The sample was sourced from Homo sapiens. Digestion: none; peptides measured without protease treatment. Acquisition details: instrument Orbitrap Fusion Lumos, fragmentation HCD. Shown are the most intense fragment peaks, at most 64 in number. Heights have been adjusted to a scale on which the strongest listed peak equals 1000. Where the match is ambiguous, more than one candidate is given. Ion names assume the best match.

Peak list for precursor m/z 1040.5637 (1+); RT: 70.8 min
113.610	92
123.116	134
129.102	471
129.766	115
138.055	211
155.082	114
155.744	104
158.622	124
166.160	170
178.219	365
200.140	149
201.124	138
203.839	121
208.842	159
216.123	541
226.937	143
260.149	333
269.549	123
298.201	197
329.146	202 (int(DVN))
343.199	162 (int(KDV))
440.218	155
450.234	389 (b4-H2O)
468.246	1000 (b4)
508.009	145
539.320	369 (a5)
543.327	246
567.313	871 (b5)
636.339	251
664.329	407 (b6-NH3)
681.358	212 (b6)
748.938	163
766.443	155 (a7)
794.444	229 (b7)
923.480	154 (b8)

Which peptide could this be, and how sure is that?
(-17.03)-QIKDVNLEV, 0.99

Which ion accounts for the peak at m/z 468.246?
Identity of m/z 468.246: b4 - the first 4 residues (QIKD), charge 1+.

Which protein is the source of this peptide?
N-myc-interactor (NMI, Q13287), residues 127 to 135.